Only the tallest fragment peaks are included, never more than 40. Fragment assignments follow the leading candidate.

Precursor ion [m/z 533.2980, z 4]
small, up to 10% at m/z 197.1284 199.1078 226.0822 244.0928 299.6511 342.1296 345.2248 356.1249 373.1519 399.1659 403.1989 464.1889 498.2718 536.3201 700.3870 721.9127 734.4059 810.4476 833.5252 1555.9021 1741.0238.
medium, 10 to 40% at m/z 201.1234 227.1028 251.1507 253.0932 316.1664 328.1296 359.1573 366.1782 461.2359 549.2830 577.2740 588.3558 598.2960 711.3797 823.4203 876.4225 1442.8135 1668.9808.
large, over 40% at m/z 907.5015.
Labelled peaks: y4 = 461.2359, y5 +H = 598.2960, y5(2+) = 299.6511, y6 +I = 711.3797, y7 +V = 810.4476, y8 +P = 907.5015, y13 = 1442.8135, y13(2+) = 721.9127, y14 +I = 1555.9021, y15 +L = 1668.9808, b2 +EN = 244.0928, b2-18 = 226.0822, b3-18 = 373.1519, int. VP = 197.1284, int. SL = 201.1234, int. IH = 251.1507
Candidate: ENFALIHVSLVPVIHGEQK
Confidence: 99%
Cleavages seen: 9 of 18 | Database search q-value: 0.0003 | Measured neutral mass: 2129.163 Da

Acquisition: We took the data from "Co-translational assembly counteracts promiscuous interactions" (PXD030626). Taxon: Saccharomyces cerevisiae. The sample: material: affinity pull-down eluate. Enzyme used for proteolysis: trypsin. What were the spectra measured on? Orbitrap Fusion Lumos. These are deconvoluted peaks, so an ion of higher charge, the precursor included, can appear at its 1+ m/z.